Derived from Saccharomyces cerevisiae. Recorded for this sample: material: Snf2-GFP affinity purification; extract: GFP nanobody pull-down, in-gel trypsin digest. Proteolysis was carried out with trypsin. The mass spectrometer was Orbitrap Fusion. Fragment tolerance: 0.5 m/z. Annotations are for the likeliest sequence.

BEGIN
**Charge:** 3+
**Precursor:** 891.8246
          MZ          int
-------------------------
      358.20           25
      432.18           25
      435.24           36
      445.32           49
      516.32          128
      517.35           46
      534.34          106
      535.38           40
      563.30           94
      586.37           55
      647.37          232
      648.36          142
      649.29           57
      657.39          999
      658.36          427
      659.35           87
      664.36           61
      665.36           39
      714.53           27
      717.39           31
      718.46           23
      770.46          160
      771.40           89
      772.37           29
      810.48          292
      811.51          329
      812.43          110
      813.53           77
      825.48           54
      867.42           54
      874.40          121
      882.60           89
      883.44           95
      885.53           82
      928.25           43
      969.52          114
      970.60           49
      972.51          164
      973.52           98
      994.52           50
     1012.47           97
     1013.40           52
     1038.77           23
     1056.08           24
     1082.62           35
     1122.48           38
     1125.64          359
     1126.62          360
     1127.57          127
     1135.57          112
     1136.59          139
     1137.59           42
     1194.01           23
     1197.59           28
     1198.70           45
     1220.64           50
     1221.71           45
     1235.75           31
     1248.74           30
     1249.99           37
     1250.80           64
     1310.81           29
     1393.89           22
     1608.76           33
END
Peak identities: 435.24 -> y3 +FLR | 563.30 -> y4 +Q | 664.36 -> y5 +T | 811.51 -> y6 +F | 882.60 -> y7 +A | 969.52 -> y8 +S | 1082.62 -> y9 +I | 1197.59 -> y10 +D | 1310.81 -> y11 +I | 1250.80 -> b11 | 1056.08 -> b19 2+ | 1194.01 -> b21 2+ +QF | 812.43 -> y6 iso1 | 970.60 -> y8 iso1
Match: [+57.0215]-AELIKPIQNGEIIDISAFTQFLR
Confidence: 25%
Other possibilities: AELIKPIQNGE[+57.0215]IIDISAFTQFLR, 5%
Measured neutral mass: 2672.452 Da